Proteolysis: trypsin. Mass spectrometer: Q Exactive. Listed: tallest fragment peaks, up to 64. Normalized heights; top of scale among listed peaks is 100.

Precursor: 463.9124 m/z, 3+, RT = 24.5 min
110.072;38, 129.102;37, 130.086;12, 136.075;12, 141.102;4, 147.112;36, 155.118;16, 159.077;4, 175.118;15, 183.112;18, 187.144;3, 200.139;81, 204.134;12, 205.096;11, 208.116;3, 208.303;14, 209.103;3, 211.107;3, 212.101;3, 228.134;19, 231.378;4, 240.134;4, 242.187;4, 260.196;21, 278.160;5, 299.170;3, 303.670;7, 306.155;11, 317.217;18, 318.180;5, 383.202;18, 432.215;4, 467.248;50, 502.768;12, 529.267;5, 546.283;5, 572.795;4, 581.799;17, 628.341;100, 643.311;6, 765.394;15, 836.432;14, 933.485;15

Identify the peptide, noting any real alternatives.
NLASAPAHPVQER (99%)

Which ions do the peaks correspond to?
y1 (175.118) | y3 (432.215) | y5 (628.341) | y6 (765.394) | y6^2 (383.202) | y7 (836.432) | y8 (933.485) | y8^2 (467.248) | y9^2 (502.768) | y10^2 (546.283) | y11^2 (581.799) | b2 (228.134) | b3 (299.170) | y11-H2O^2 (572.795) | b2-NH3 (211.107) | a2 (200.139) | int. AS (159.077) | int. AH (209.103) | int. APA (240.134) | int. PAH (306.155) | Imm-H (110.072)

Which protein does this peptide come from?
Ribose ABC transporter permease (WJ33_36635, A0A102H9K0, Burkholderia ubonensis), residues 9 to 21; the same sequence is also encoded elsewhere (other genes: 5).

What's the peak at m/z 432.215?
Peak at m/z 432.215, assigned y3: the last 3 residues (QER), charge 1+.

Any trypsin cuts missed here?
No.